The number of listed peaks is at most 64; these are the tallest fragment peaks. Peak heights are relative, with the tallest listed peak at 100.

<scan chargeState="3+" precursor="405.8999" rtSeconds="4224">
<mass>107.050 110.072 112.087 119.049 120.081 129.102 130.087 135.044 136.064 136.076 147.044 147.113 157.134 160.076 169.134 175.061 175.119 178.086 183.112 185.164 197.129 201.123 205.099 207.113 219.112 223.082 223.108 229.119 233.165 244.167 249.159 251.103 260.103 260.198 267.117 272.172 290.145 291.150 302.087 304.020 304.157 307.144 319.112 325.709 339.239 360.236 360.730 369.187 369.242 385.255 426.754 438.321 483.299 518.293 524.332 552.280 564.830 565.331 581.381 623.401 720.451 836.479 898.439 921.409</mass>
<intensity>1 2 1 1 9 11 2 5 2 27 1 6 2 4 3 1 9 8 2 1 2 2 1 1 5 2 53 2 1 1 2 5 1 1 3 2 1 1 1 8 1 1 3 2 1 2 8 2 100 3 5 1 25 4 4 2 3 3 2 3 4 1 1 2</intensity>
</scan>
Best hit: SYIDPVRLPR - confident
Elemental formula: C55H90N16O15 | Theoretical neutral mass: 1214.6772 Da | Mass error: +0.6 ppm | Bonds covered: 7 of 9 | Protein's organism: Helicobacter cinaedi | Measured neutral mass: 1214.678 Da | Order not shown by the fragments: P5-R7
Annotation:
112.087,Imm-R-NH3
136.076,Imm-Y
169.134,internal PV-CO
175.119,y1
197.129,internal PV
201.123,internal ID-CO
223.108,a2
229.119,internal ID
251.103,b2
272.172,y2
360.730,y6-NH3^2+
369.242,y6^2+
385.255,y3
426.754,y7^2+
483.299,y8^2+
524.332,y4-NH3
564.830,y9^2+
565.331,y9^2+ 13C
623.401,y5-NH3
720.451,y6-NH3

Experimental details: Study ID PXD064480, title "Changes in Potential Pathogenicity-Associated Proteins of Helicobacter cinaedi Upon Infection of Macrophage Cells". organism=Helicobacter cinaedi CCUG 18818 = ATCC BAA-847. Experimental condition: strain: ATCC BAA-847. Cleaved with trypsin. Source instrument: Q Exactive HF.